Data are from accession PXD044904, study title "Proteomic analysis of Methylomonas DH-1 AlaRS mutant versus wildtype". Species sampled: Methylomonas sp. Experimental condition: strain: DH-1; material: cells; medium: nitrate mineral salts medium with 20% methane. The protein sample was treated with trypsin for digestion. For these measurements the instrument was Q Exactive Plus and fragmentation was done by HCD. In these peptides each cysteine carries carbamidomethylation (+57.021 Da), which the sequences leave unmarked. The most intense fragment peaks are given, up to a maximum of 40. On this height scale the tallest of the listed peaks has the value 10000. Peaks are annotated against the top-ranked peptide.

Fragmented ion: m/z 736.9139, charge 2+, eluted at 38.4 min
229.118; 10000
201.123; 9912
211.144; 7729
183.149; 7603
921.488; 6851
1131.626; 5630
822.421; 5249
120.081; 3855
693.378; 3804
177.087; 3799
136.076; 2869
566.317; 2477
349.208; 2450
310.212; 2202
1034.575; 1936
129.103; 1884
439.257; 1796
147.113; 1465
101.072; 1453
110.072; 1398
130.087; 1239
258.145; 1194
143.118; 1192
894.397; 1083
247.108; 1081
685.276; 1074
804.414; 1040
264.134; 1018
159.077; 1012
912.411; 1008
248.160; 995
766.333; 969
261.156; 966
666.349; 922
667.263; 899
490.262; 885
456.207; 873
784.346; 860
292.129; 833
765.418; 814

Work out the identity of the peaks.
147.113 -> y1 +K, 248.160 -> y2 +T, 349.208 -> y3 +T, 693.378 -> y7, 822.421 -> y8 +E, 921.488 -> y9 +V, 1034.575 -> y10 +L, 1131.626 -> y11 +P, 566.317 -> y11(2+), 229.118 -> b2 +DL, 439.257 -> b4 +LP, 129.103 -> y1-H2O, 130.087 -> y1-NH3, 804.414 -> y8-H2O, 201.123 -> a2, 183.149 -> internal LP-CO, 211.144 -> internal LP, 310.212 -> internal PLV

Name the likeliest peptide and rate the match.
DLLPLVEGSTVTTK
Probability correct: 0.99

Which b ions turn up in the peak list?
b2 and b4.

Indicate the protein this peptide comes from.
ATP-dependent protease ATPase subunit HslU (hslU, A0A177M3R1, Methylomonas methanica), residues 276 to 289; the same sequence is also encoded elsewhere (other genes: 1).

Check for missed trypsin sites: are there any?
Zero.